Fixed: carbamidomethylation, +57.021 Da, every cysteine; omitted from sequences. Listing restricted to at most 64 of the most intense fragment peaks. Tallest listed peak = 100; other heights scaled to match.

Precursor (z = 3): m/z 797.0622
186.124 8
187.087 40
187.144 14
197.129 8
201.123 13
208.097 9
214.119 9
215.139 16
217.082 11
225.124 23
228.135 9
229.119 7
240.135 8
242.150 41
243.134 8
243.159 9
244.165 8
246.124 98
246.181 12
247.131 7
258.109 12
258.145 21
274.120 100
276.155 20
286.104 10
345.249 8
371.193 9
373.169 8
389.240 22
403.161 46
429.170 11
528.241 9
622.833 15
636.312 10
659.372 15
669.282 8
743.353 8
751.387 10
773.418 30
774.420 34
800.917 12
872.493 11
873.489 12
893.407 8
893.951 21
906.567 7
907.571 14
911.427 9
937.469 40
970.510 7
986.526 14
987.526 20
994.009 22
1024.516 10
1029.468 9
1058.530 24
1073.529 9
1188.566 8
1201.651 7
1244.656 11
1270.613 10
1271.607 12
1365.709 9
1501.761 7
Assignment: SWELSGEVAADQRDQNTLLEK
Probability correct: 0.90
Mods: none; Precursor mass error: +3.8 ppm; Intensity explained: 54%; Bond coverage: 9 of 20; Protein: U3 small nucleolar ribonucleoprotein protein MPP10 (CELE_Y75B8A.7, Q9XW58); Position in protein: 359-379; Organism: Caenorhabditis elegans; Observed mass: 2388.165 Da
Assignments: {"187.144": "int. TL-CO", "197.129": "int. TL-H2O", "201.123": "int. LS", "215.139": "int. TL", "225.124": "int. EL-H2O", "229.119": "int. EV", "243.134": "int. EL", "246.124": "a2", "258.109": "int. AAD", "258.145": "y2-H2O", "274.120": "b2", "276.155": "y2", "373.169": "int. SGEV", "389.240": "y3", "403.161": "b3", "622.833": "y10^2+", "751.387": "y13^2+", "800.917": "y14^2+", "893.951": "y16^2+", "937.469": "y17^2+", "994.009": "y18^2+", "1058.530": "y19^2+", "1244.656": "y10", "1501.761": "y13"}
Probable second peptide in the scan: LQESEVHSIYTLNVNGQEVVK (3+, m/z 796.08): b2 242.150, y2 246.181, y3 345.249, b3 371.193, y6 659.372, y7 773.418, y9 986.526

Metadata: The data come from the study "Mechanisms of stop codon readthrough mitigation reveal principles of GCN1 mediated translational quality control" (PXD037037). Organisms in this study: Caenorhabditis elegans and Homo sapiens. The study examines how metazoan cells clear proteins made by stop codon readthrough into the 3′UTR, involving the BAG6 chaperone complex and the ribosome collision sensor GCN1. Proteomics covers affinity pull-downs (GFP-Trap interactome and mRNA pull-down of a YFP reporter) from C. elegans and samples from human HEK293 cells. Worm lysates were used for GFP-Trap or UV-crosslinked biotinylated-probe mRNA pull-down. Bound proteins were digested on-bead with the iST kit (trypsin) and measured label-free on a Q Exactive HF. Enzymatic digestion was performed using trypsin. Peptides were fragmented with HCD and the spectra were recorded on Q Exactive HF.